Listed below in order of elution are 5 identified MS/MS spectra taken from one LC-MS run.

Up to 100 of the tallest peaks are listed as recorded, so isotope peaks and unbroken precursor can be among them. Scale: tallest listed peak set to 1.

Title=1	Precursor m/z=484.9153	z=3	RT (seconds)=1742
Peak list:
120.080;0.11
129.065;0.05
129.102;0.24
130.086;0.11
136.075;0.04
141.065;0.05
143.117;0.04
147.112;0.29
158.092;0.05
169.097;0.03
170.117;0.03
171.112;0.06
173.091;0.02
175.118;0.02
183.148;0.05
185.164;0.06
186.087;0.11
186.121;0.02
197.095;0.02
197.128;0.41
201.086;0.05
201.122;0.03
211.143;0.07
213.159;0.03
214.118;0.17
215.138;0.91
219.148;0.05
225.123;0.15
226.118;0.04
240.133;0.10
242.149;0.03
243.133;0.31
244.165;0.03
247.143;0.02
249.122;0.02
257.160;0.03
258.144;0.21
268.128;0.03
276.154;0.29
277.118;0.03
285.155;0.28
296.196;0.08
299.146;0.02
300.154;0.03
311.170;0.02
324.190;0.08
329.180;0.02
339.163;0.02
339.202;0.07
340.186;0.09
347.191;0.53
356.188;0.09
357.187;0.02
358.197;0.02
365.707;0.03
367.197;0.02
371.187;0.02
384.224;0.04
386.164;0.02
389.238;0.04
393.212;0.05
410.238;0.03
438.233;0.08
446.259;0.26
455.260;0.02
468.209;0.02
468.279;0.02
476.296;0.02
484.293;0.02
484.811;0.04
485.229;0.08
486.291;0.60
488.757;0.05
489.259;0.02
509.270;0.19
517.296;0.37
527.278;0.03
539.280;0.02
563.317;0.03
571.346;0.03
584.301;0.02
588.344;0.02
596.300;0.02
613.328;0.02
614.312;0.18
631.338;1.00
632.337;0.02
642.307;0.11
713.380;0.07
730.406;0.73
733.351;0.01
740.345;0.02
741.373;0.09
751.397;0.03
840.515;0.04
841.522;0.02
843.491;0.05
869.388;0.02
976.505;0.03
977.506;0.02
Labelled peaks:
147.11,y1+ +K
244.17,y2+ +P
751.40,y6+
976.51,y8+ +PQ
488.76,y8++
539.28,y9++ +T
247.14,b2+ +VF
129.10,y1-H2O+
130.09,y1-NH3+
242.15,y4-H2O++
367.20,y6-H2O++
219.15,a2+
120.08,F immonium
136.08,Y immonium
489.26,y8++ isotope
977.51,y8+ isotope
Best hit: VFETPQYSEKPK (prob. 90%)
Backbone bonds with an ion: 6 of 11

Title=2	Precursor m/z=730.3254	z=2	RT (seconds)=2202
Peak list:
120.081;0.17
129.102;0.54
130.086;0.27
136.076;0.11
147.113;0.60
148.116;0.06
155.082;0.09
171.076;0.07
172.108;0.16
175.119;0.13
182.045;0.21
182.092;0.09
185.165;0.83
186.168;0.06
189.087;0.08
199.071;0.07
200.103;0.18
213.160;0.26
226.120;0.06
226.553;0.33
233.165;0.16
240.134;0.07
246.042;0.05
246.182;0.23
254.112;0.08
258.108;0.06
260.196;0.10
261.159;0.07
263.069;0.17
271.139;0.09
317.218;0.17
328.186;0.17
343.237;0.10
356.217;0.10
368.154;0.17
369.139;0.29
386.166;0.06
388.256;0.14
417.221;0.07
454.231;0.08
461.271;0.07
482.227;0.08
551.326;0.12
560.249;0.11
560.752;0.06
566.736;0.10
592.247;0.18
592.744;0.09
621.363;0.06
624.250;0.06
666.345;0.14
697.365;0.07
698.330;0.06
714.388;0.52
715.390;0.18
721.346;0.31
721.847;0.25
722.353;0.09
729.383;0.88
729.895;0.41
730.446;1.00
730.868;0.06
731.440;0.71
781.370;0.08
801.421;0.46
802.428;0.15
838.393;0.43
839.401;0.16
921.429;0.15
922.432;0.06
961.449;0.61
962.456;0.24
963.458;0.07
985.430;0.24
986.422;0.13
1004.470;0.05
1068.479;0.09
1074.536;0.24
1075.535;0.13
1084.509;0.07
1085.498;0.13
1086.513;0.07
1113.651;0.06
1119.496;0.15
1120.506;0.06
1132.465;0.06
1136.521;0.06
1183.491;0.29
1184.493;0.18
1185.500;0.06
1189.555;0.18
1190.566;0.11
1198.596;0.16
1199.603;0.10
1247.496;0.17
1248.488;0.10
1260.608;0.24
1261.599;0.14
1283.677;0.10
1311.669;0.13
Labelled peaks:
147.11,y1+ +K
246.18,y2+ +V
317.22,y3+ +A
388.26,y4+ +A
666.35,y6+ +DY
781.37,y7+ +D
838.39,y8+ +G
985.43,y9+ +M[+15.9949]
1132.47,y10+ +M[+15.9949]
566.74,y10++
1247.50,y11+ +D
624.25,y11++
213.16,b2+ +LV
328.19,b3+ +D
129.10,y1-H2O+
130.09,y1-NH3+
921.43,y9-CH4SO+
1183.49,y11-CH4SO+
592.25,y11-CH4SO++
185.17,a2+
698.33,parent-CH4SO++
136.08,Y immonium
148.12,y1+ isotope
186.17,a2+ isotope
592.74,y11-CH4SO++ isotope
839.40,y8+ isotope
922.43,y9-CH4SO+ isotope
1184.49,y11-CH4SO+ isotope
1185.50,y11-CH4SO+ 2nd isotope
Best hit: LVDM[+15.9949]M[+15.9949]GDDYAAVK (prob. 99%)
Backbone bonds with an ion: 10 of 12
Another precursor seems to contribute: QAADLC[+57.0215]SPSLNQR, charge 2, m/z 730.35; its peaks: y1+ 175.12, b2+ 200.10, b3+ 271.14, b4+ 386.17, y3+ 417.22, y6+ 714.39, y7+ 801.42, y8+ 961.45, y9+ 1074.54, y10+ 1189.56, y11+ 1260.61

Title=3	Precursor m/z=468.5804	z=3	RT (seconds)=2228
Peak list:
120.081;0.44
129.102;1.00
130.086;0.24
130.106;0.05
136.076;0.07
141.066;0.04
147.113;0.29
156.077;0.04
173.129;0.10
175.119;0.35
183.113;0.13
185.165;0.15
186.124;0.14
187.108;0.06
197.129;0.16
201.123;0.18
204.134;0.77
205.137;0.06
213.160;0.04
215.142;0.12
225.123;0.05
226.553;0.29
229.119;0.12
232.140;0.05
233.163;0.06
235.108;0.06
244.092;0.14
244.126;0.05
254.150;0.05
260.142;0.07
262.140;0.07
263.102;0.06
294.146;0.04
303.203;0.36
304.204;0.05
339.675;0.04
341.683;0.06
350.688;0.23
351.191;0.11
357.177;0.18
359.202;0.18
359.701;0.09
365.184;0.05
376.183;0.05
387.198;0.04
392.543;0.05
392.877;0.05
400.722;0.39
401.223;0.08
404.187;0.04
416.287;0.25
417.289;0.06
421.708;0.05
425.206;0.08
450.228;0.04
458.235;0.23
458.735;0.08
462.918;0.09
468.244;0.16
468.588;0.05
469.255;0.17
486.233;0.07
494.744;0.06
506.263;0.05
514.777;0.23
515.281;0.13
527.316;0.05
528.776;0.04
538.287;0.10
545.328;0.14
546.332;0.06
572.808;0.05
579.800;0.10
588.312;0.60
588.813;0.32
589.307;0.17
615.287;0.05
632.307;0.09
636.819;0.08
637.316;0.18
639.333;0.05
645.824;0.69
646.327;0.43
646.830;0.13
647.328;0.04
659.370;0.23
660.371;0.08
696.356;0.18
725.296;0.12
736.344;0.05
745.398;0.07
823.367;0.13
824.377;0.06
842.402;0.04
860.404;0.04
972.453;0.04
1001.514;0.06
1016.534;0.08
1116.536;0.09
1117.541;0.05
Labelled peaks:
175.12,y1+ +R
387.20,y3+ +PD
400.72,y6++ +KER
458.24,y7++ +D
514.78,y8++ +L
588.31,y9++ +F
392.54,y9+++
645.82,y10++ +D
229.12,b2+ +LD
376.18,b3+ +F
506.26,y8-NH3++
579.80,y9-NH3++
636.82,y10-H2O++
637.32,y10-NH3++
201.12,a2+
120.08,F immonium
392.88,y9+++ isotope
401.22,y6++ isotope
458.74,y7++ isotope
515.28,y8++ isotope
588.81,y9++ isotope
646.33,y10++ isotope
646.83,y10++ 2nd isotope
647.33,y10++ 3rd isotope
Best hit: LDFLDKERPDR (prob. 99%)
Backbone bonds with an ion: 7 of 10
Another precursor seems to contribute: KMKDELNELVGK, charge 3, m/z 468.59; its peaks: y1+ 147.11, y2+ 204.13, b2+ 260.14, y3+ 303.20, y4+ 416.29, y5+ 545.33, b5+ 632.31, y6+ 659.37

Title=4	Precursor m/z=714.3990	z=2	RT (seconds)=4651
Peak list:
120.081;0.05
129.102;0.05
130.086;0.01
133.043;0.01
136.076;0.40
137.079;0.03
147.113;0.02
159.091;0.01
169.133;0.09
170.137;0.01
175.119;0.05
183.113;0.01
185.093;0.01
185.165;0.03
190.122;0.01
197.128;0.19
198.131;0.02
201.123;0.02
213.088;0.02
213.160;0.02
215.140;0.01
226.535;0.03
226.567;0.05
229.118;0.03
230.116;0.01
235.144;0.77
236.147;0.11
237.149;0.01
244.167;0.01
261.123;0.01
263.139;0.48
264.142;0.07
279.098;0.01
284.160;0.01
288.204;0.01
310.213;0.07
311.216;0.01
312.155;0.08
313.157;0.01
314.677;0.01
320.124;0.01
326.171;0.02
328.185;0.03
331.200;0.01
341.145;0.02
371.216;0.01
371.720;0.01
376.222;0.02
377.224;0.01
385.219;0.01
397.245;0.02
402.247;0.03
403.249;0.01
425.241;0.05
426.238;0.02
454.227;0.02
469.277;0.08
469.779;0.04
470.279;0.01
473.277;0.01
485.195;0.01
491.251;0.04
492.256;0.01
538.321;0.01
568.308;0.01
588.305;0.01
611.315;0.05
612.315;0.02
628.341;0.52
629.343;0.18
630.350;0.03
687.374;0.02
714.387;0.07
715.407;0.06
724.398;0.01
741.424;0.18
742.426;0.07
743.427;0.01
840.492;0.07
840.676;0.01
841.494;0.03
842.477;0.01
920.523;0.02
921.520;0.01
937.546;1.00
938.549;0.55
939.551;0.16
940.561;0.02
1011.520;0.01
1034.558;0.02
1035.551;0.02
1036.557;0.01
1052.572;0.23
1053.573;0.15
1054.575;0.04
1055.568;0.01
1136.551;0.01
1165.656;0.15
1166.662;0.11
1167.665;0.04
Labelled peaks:
175.12,y1+ +R
288.20,y2+ +L
402.25,y3+ +N
628.34,y5+ +PE
741.42,y6+ +I
371.22,y6++
840.49,y7+ +V
937.55,y8+ +P
469.28,y8++
1052.57,y9+ +D
1165.66,y10+ +I
263.14,b2+ +YV
376.22,b3+ +I
491.25,b4+ +D
588.31,b5+ +P
687.37,b6+ +V
385.22,y3-NH3+
611.32,y5-NH3+
724.40,y6-NH3+
920.52,y8-NH3+
1034.56,y9-H2O+
1035.55,y9-NH3+
235.14,a2+
169.13,PV-CO internal
185.09,DP-CO internal
185.17,VI-CO internal
197.13,PV internal
201.12,ID-CO internal
213.09,DP internal
213.16,VI internal
229.12,ID internal
310.21,PVI internal
312.16,DPV internal
326.17,IDP internal
328.19,VID internal
341.15,PEN internal
425.24,VIDP internal
454.23,IPEN internal
136.08,Y immonium
137.08,Y immonium isotope
170.14,PV-CO internal isotope
198.13,PV internal isotope
236.15,a2+ isotope
237.15,a2+ 2nd isotope
264.14,b2+ isotope
311.22,PVI internal isotope
313.16,DPV internal isotope
371.72,y6++ isotope
377.22,b3+ isotope
403.25,y3+ isotope
469.78,y8++ isotope
470.28,y8++ 2nd isotope
492.26,b4+ isotope
612.32,y5-NH3+ isotope
629.34,y5+ isotope
630.35,y5+ 2nd isotope
742.43,y6+ isotope
743.43,y6+ 2nd isotope
841.49,y7+ isotope
921.52,y8-NH3+ isotope
938.55,y8+ isotope
939.55,y8+ 2nd isotope
940.56,y8+ 3rd isotope
1036.56,y9-NH3+ isotope
1053.57,y9+ isotope
1054.58,y9+ 2nd isotope
1166.66,y10+ isotope
1167.67,y10+ 2nd isotope
Best hit: YVIDPVIPENLR (prob. 99%)
Backbone bonds with an ion: 9 of 11

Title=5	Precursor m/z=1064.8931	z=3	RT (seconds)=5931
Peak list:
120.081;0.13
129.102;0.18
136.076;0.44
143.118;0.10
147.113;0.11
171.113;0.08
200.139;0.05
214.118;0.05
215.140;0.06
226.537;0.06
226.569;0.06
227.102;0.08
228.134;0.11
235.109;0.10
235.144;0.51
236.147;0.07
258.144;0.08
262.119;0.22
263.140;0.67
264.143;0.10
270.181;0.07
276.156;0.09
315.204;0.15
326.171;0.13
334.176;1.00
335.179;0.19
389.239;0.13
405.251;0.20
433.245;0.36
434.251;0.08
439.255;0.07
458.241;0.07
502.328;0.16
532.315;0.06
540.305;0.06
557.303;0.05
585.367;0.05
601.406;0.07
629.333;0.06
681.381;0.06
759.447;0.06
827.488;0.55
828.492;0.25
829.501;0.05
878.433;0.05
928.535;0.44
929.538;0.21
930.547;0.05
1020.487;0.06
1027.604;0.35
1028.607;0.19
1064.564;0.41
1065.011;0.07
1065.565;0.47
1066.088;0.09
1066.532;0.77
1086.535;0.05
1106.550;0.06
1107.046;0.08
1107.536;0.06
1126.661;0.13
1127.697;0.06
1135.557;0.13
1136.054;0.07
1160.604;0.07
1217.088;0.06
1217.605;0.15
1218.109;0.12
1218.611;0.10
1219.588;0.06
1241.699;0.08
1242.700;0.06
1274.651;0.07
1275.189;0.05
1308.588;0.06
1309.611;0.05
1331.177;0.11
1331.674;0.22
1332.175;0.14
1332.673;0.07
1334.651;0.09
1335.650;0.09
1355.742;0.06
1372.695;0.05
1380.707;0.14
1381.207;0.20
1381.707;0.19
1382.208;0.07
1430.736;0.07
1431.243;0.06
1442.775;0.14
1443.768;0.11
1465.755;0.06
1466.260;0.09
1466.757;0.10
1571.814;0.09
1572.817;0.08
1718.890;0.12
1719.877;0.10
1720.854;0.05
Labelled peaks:
147.11,y1+ +K
276.16,y2+ +E
389.24,y3+ +L
502.33,y4+ +L
827.49,y7+ +PEV
928.54,y8+ +T
1027.60,y9+ +V
1126.66,y10+ +V
1241.70,y11+ +D
1355.74,y12+ +N
1442.78,y13+ +S
1571.81,y14+ +E
1718.89,y15+ +F
1217.61,y21++
1331.18,y23++ +NL
1380.71,y24++ +V
1465.76,y26++ +AV
263.14,b2+ +VY
334.18,b3+ +A
433.25,b4+ +V
532.32,b5+ +V
759.45,b7+ +NL
129.10,y1-H2O+
258.14,y2-H2O+
629.33,b6-NH3+
235.14,a2+
405.25,a4+
143.12,AV-CO internal
171.11,AV internal
200.14,NL-CO internal
214.12,VN internal
215.14,TL internal
227.10,PE internal
228.13,NL internal
235.11,YA internal
270.18,AVV internal
326.17,PEV internal
439.26,PEVL internal
681.38,PEVLLE internal
120.08,F immonium
136.08,Y immonium
236.15,a2+ isotope
264.14,b2+ isotope
335.18,b3+ isotope
434.25,b4+ isotope
828.49,y7+ isotope
829.50,y7+ 2nd isotope
929.54,y8+ isotope
930.55,y8+ 2nd isotope
1028.61,y9+ isotope
1218.11,y21++ isotope
1218.61,y21++ 2nd isotope
1242.70,y11+ isotope
1331.67,y23++ isotope
1332.18,y23++ 2nd isotope
1332.67,y23++ 3rd isotope
1381.21,y24++ isotope
1381.71,y24++ 2nd isotope
1382.21,y24++ 3rd isotope
1443.77,y13+ isotope
1466.26,y26++ isotope
1466.76,y26++ 2nd isotope
1572.82,y14+ isotope
Best hit: VYAVVNLDTLEEKFESNDVVTPEVLLEK (prob. 99%)
Backbone bonds with an ion: 18 of 27

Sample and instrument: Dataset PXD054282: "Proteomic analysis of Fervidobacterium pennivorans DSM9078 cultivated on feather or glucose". Taxon: Fervidobacterium pennivorans DSM 9078. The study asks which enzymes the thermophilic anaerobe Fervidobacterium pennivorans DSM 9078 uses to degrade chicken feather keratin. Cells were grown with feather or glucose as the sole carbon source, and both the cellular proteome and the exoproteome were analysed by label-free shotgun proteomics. Sample conditions: strain: DSM 9078; genome: CP003260. Protease used: trypsin. MS instrument: Orbitrap Exploris 480.